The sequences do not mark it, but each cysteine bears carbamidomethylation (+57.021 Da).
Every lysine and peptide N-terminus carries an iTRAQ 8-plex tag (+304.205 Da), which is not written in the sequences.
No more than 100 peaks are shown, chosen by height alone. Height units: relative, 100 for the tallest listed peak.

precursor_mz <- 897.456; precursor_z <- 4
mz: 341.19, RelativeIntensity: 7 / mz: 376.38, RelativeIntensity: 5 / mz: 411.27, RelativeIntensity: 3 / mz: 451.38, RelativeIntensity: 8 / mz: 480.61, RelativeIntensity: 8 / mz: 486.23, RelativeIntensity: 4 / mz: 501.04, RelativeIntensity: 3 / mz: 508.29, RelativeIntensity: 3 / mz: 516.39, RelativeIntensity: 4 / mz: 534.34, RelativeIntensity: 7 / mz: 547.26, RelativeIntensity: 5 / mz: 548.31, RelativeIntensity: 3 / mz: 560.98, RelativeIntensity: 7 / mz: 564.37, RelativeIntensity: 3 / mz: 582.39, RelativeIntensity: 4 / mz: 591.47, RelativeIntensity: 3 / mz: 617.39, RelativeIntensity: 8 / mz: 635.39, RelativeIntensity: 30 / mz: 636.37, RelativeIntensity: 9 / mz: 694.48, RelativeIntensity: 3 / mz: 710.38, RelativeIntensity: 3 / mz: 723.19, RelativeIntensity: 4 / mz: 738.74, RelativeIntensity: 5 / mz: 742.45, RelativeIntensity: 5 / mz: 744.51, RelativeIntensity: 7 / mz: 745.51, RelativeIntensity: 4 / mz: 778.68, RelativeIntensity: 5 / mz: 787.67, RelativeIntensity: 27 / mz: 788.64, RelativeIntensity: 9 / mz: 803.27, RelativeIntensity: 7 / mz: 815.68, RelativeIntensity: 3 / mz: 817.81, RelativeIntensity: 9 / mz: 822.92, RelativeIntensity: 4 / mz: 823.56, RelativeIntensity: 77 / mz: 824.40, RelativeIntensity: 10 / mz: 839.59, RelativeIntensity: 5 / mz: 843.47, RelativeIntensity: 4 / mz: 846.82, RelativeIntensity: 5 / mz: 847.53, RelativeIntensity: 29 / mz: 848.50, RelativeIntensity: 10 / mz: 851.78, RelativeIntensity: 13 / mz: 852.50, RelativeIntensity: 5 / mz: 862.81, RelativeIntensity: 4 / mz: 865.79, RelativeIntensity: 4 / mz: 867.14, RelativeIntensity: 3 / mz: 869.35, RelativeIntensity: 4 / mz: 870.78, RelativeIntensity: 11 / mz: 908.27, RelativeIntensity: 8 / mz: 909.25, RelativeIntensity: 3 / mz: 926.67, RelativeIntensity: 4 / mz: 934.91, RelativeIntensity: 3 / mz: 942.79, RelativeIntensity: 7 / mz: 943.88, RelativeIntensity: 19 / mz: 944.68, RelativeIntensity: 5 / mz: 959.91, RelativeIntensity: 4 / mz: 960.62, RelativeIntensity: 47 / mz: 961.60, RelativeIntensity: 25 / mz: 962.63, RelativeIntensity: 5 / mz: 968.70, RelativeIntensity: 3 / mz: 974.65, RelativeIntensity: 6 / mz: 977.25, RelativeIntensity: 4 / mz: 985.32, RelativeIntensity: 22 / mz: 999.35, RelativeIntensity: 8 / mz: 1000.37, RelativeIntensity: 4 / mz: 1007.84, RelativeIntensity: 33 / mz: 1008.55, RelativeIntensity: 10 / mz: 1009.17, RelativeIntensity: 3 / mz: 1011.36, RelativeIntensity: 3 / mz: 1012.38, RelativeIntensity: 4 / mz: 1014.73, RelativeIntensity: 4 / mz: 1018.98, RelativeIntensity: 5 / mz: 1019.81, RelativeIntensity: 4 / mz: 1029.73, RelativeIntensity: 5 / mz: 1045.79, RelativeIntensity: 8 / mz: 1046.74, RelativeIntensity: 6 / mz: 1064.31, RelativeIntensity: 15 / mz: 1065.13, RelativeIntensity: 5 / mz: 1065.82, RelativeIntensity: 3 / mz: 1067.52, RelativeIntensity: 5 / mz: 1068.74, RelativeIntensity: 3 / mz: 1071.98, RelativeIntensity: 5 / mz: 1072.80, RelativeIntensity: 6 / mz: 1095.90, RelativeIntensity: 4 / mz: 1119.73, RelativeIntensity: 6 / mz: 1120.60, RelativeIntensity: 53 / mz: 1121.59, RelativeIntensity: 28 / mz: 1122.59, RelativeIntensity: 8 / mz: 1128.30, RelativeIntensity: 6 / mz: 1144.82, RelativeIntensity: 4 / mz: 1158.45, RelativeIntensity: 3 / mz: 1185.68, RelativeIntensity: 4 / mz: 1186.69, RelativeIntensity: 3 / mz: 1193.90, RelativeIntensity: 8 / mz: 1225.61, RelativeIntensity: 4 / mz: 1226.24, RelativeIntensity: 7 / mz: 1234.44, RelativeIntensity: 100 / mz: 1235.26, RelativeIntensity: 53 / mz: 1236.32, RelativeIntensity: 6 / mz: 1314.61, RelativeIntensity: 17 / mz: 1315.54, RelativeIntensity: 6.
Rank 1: ASATPDICPDQLQLAQEATQVATEYGLVHR
Posterior probability: 99%
Modified residues: only the fixed ones; Monoisotopic mass: 3585.8040 Da; Matched intensity: 58%; Cleavages seen: 14 of 29; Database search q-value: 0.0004; Protein: Rhophilin, Rho GTPase binding protein 1 (Rhpn1, A0A096MIZ0); Position in protein: 303-332
Explained peaks: 376.38 is b1, 411.27 is y3, 516.39 is b3-H2O, 534.34 is b3, 617.39 is b4-H2O, 635.39 is b4, 636.37 is b4 isotope, 744.51 is y6, 787.67 is y14^2 or b12^2, 823.56 is y22^3, 847.53 is b6, 848.50 is b6 isotope, 851.78 is y15^2, 943.88 is y17^2 or b15^2, 960.62 is b7, 961.60 is b7 isotope, 974.65 is y8, 1007.84 is y18^2 or b16^2, 1045.79 is y9, 1046.74 is y9 isotope, 1064.31 is y19^2, 1120.60 is b8, 1121.59 is b8 isotope, 1128.30 is y20^2, 1185.68 is y21^2, 1234.44 is y22^2, 1314.61 is b10-H2O or y23^2

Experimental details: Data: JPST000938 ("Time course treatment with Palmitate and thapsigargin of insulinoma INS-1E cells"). Organism(s): Rattus rattus. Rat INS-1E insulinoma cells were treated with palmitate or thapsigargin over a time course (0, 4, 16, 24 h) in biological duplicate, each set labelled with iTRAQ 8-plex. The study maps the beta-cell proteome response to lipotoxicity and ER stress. The sample: material: INS-1E insulinoma cells; strain: INS-1E. The digestion used trypsin. The instrument was LTQ Orbitrap Velos, and the fragmentation method was CID. Fragment masses are of low resolution, good to about 0.5 m/z.